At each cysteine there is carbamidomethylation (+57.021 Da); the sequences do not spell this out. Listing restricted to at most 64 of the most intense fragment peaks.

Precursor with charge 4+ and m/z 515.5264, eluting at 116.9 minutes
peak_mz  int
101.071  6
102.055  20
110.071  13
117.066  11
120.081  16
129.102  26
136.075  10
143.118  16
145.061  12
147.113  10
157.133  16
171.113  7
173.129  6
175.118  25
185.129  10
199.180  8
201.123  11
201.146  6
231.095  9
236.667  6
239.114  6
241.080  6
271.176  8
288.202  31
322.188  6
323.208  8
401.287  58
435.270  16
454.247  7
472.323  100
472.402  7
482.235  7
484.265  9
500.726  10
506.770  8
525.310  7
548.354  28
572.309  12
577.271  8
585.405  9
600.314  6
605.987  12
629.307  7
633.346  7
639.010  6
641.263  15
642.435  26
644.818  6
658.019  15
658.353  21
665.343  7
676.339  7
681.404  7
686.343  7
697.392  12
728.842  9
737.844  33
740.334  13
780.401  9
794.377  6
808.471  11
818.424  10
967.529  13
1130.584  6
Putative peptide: SGVTHFTAKTEEEGLALIR - 50% / SGVTHFTAKTEEEGLALLR - 50%
Neutral mass: 2058.076 Da
Peak assignments, taking the likeliest candidate:
* 175.118 = y(1)
* 288.202 = y(2)
* 401.287 = y(3)
* 201.146 = y(3)^2+
* 472.323 = y(4)
* 236.667 = y(4)^2+
* 585.405 = y(5)
* 642.435 = y(6)
* 1130.584 = y(10)
* 572.309 = y(15)^3+
* 605.987 = y(16)^3+
* 639.010 = y(17)^3+
* 658.019 = y(18)^3+
* 145.061 = b(2)
* 482.235 = b(5)
* 629.307 = b(6)
* 644.818 = b(12)^2+
* 737.844 = b(14)^2+
* 794.377 = b(15)^2+
* 271.176 = y(2)-17
* 506.770 = b(10)-18^2+
* 728.842 = b(14)-18^2+
* 117.066 = a(2)
* 143.118 = internal GL-28
* 157.133 = internal LA-28
* 171.113 = internal GL
* 173.129 = internal VT-28
* 185.129 = internal LA
* 201.123 = internal VT
* 231.095 = internal TE
* 239.114 = internal TH
* 102.055 = immonium E
* 110.071 = immonium H
* 120.081 = immonium F
* 658.353 = y(18)^3+ isotope

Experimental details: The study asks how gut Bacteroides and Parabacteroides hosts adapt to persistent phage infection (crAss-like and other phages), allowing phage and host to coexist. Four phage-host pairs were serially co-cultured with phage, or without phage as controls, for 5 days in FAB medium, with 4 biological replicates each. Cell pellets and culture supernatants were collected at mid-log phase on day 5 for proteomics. Protease used: trypsin. Fragmentation was carried out by HCD, with Orbitrap Exploris 480 as the instrument.